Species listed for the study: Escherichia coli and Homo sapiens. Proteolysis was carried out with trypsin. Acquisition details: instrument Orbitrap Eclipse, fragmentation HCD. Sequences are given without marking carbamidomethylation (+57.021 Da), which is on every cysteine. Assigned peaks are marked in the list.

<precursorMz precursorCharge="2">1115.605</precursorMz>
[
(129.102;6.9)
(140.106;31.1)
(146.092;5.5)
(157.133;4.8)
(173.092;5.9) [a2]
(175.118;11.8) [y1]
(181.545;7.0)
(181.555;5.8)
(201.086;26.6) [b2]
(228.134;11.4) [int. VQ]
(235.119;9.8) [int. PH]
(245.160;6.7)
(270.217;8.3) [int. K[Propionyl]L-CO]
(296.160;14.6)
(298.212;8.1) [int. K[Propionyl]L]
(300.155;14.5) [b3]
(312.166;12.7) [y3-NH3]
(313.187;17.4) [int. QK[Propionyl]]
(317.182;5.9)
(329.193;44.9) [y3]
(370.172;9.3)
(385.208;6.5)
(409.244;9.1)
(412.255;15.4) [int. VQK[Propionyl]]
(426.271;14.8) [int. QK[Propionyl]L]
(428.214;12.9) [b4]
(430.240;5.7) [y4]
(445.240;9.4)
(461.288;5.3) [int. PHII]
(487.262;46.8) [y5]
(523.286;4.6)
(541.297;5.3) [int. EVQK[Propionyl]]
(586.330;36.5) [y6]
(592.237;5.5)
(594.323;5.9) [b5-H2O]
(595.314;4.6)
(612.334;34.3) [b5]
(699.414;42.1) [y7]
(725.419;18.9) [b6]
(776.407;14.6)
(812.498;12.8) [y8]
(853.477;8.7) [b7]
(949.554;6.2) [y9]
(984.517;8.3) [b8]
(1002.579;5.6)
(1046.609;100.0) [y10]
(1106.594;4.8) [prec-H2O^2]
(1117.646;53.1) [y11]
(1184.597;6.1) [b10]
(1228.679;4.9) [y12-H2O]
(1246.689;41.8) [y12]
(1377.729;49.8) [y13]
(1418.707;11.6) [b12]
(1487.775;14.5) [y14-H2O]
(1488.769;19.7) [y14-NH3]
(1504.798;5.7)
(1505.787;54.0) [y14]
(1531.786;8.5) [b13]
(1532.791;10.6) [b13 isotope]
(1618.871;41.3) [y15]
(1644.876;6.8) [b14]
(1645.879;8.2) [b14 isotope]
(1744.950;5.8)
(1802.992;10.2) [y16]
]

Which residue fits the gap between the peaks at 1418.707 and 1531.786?
Delta = 113.079; match: leucine or isoleucine (L/I) (residue mass 113.084).

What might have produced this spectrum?
AEVQK[Propionyl]LQMEAPHIIVGTPGR
Posterior probability: 90%

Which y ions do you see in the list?
y1, y3, y4, y5, y6, y7, y8, y9, y10, y11, y12, y13, y14, y15 and y16.

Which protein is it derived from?
Eukaryotic initiation factor 4A-I (EIF4A1, P60842, Homo sapiens), residues 142 to 161.

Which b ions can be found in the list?
b2, b3, b4, b5, b6, b7, b8, b10, b12, b13 and b14.